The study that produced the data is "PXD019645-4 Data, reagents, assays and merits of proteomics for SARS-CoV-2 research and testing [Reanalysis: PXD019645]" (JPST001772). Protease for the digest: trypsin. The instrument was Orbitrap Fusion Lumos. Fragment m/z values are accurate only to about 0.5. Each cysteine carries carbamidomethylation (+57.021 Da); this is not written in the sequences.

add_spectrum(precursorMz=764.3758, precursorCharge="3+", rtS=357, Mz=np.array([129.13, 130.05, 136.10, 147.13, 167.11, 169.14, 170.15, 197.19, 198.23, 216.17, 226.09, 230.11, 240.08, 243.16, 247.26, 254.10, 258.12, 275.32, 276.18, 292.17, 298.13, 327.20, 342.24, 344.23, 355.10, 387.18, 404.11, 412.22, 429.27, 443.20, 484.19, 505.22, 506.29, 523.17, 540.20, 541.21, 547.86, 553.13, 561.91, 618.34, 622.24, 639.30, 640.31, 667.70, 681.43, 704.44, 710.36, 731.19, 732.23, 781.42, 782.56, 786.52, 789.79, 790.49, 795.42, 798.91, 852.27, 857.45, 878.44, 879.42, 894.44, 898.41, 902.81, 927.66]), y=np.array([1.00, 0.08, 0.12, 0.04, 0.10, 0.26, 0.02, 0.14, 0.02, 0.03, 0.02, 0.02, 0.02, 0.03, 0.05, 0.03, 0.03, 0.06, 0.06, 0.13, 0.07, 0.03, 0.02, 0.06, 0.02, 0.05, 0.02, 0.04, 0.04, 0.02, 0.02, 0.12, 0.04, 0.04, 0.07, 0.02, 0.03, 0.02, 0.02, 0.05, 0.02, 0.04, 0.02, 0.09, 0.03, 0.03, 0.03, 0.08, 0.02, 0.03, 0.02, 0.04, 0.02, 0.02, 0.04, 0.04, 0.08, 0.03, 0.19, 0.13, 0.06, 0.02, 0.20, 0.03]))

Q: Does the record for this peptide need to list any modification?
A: Yes. Modification list: oxidation on M8.

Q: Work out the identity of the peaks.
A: y11++ at 622.24, b12++ at 731.19, y1-H2O at 129.13, y8 or b7 at 902.81, imm Y at 136.10

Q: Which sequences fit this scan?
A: {"KSQKWDEM[+15.9949]NILATYHPADK": "99%"}

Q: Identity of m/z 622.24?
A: The signal at m/z 622.24 is annotated y11++: the last 11 residues (NILATYHPADK), charge 2+.

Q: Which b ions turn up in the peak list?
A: b12.

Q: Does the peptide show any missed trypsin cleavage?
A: Missed sites: 2, after K1 and K4.